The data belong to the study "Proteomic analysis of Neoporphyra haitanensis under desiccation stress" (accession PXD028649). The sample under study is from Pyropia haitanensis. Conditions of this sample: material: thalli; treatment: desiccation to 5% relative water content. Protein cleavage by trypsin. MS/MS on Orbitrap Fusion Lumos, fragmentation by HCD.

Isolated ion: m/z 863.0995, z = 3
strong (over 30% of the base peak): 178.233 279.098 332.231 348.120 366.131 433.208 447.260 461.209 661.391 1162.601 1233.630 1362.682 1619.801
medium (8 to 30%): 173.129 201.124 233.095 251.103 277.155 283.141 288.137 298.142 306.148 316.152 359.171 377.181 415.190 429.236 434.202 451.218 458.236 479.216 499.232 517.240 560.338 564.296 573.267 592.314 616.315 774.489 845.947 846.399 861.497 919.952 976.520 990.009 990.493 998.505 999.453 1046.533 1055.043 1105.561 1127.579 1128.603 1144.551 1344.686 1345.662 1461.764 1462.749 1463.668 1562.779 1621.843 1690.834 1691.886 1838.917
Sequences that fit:
* YDSILGTFAGTVEAGEDSITIN[Deamidated]GKK (prob. 99%)
Modifications: deamidation on N22; Chemical formula: C113H179N27O42; Theoretical neutral mass: 2586.2701 Da; Explained intensity: 73%; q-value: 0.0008; Source protein: Uncharacterized protein (I4F81_009581, A0ACC3CAQ7); Position in protein: 121-145
Fragment assignments: y4 (447.260), b2 (279.098), b3-H2O (348.120), y13 (1362.682), b3 (366.131), y11 (1162.601), y12 (1233.630), y6 (661.391), y16 (1619.801), b4-H2O (461.209), y3 (332.231), y14 (1461.764), y8 (861.497), internal SI-CO (173.129), a2 (251.103), y9 (976.520), y5 (560.338), y13-H2O (1344.686), y13-NH3 (1345.662), internal GTF-H2O (288.137), a4 (451.218), y17 (1690.834), internal DSIL (429.236), internal SI (201.124), y20^2 (998.505), y10 (1105.561), internal DSI-H2O (298.142), internal GTFA (377.181), y15 (1562.779), b4 (479.216), y21^2 (1055.043), internal DSI (316.152), y21-NH3^2 (1046.533), internal GTF (306.148)